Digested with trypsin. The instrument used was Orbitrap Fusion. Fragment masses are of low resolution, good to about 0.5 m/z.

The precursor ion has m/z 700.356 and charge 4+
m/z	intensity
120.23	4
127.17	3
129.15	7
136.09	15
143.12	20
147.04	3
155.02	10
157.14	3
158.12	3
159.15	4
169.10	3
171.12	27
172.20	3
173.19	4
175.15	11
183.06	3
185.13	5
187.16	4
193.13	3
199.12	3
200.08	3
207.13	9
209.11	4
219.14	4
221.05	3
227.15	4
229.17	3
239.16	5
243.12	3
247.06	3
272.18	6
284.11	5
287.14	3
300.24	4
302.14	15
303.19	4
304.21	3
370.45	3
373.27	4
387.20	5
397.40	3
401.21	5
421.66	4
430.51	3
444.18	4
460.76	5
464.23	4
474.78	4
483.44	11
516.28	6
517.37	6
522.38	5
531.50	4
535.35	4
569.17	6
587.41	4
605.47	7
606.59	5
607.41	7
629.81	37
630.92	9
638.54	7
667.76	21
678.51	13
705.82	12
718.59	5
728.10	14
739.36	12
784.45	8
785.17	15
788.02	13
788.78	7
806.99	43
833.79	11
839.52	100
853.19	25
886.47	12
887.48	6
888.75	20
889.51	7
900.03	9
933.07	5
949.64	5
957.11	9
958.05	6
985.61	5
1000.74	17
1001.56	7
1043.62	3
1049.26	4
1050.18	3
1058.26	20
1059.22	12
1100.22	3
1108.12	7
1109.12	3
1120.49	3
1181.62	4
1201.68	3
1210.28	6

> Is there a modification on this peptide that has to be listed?
Nope.

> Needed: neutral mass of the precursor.
Mass (neutral) 2797.395 Da, computed as (m/z − 1.00728) × 4.

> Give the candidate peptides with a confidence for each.
AVIPGFVDSHAHLVFAGDRSEEFAAR, very strong, 99%

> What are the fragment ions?
175.15 = y1 +R, 464.23 = y4 +FAA, 483.44 = y8++, 678.51 = y12++, 728.10 = y13++ +V, 784.45 = y14++ +L, 853.19 = y15++ +H, 888.75 = y16++ +A, 957.11 = y17++ +H, 1000.74 = y18++ +S, 667.76 = y18+++, 1058.26 = y19++ +D, 705.82 = y19+++, 788.02 = y21+++ +FV, 806.99 = y22+++ +G, 839.52 = y23+++ +P, 171.12 = b2 +AV, 284.11 = b3 +I, 886.47 = b9, 143.12 = a2, 120.23 = immonium F, 887.48 = b9 isotope

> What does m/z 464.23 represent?
m/z 464.23 = y4; the last 4 residues (FAAR), charge 1+.